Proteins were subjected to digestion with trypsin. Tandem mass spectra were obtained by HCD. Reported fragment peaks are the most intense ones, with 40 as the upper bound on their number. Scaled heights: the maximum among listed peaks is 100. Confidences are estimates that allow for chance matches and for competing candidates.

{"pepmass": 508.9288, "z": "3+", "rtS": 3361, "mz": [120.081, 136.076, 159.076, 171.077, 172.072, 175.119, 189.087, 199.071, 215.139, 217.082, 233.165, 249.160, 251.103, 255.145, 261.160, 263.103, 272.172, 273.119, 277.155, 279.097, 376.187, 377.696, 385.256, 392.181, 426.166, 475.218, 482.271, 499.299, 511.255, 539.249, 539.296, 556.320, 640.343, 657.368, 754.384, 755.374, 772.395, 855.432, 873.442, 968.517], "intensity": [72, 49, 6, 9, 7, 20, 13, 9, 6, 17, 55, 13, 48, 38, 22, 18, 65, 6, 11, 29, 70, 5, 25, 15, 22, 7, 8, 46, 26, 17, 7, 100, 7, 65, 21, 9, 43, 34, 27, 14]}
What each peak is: {"175.119": "y1", "272.172": "y2", "385.256": "y3", "499.299": "y4", "556.320": "y5", "657.368": "y6", "772.395": "y7", "873.442": "y8", "261.160": "b2", "376.187": "b3", "539.249": "b4", "255.145": "y2-NH3", "482.271": "y4-NH3", "539.296": "y5-NH3", "640.343": "y6-NH3", "754.384": "y7-H2O", "755.374": "y7-NH3", "377.696": "y7-H2O++", "855.432": "y8-H2O", "968.517": "y9-H2O", "233.165": "a2", "511.255": "a4", "159.076": "internal TG", "172.072": "internal GN", "189.087": "internal TD-CO", "199.071": "internal TD-H2O", "215.139": "internal LT", "217.082": "internal TD", "249.160": "internal YL-CO", "251.103": "internal DY-CO", "263.103": "internal FD", "273.119": "internal TGN", "277.155": "internal YL", "279.097": "internal DY", "392.181": "internal DYL", "426.166": "internal FDY", "120.081": "imm. F", "136.076": "imm. Y"}
Candidate sequences:
1) LFDYLTDTGNLPR (confident, 99%)
Mods: none; Monoisotopic mass: 1523.7620 Da; Mass error: +1.7 ppm; Backbone bonds with an ion: 11 of 12; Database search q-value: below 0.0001; Stretches of unproven order: L1-F2